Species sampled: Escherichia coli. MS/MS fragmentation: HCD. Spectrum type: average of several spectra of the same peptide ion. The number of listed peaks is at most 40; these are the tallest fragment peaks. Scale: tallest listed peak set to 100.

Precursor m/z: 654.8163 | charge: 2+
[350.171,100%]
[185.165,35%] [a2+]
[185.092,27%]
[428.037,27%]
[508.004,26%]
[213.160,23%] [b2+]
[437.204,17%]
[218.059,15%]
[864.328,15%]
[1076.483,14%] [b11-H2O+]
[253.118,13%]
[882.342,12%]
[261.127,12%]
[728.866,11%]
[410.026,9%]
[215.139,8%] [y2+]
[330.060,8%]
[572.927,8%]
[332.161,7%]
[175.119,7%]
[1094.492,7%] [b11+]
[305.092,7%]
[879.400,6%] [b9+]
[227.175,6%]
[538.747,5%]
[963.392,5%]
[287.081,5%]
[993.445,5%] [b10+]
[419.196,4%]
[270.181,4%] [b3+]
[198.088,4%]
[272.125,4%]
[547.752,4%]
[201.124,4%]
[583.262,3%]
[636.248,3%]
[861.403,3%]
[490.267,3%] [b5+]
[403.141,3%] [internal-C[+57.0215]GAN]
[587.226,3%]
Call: IVGGYTC[+57.0215]GANTVP
Confidence in the match: near certain, 99%
Modifications: carbamidomethylation on C7
Molecular formula: C56H89N15O19S
Matched intensity: 22%
Order not shown by the fragments: I1-V2, G4-Y5, T6-A9, V12-P13